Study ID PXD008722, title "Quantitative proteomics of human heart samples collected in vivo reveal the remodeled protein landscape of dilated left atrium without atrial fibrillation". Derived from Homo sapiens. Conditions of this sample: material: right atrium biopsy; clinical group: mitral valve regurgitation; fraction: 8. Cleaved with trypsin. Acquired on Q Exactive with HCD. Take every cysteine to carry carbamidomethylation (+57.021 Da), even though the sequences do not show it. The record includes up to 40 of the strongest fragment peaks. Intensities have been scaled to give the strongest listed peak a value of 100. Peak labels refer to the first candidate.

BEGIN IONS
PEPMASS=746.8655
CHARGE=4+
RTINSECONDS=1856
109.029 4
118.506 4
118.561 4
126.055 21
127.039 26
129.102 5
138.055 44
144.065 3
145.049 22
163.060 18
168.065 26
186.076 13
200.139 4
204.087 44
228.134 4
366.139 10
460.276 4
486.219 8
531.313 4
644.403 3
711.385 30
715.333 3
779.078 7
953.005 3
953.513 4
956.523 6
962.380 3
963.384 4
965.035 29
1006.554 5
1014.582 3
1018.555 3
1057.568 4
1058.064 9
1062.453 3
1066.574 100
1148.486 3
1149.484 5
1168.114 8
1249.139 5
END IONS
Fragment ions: 460.28 = y4 | 531.31 = y5 +A | 644.40 = y6 +L | 1014.58 = y9 +QEI | 228.13 = b2 +NL | 129.10 = y1-H2O | 200.14 = a2 | 138.06 = ox HexNAc fragment | 144.07 = ox HexNAc fragment | 168.07 = ox HexNAc-2H2O | 186.08 = ox HexNAc-H2O | 204.09 = ox HexNAc | 366.14 = ox HexHexNAc | 711.39 = Y1³⁺ | 779.08 = Y2³⁺ | 965.04 = Y0²⁺ | 1066.57 = Y1²⁺ | 1168.11 = Y2²⁺ | 1249.14 = Y3²⁺
Top candidate: NLEKN(HexNAc2Hex4)STKQEILAALEK isolated at M+1
P(correct): 0.90
PTMs: an N-glycan of composition HexNAc2Hex4 on N5; Protein: Prosaposin (PSAP, P07602); Location: 422-438; Organism: Homo sapiens; Precursor neutral mass: 2983.433 Da (M+1 peak)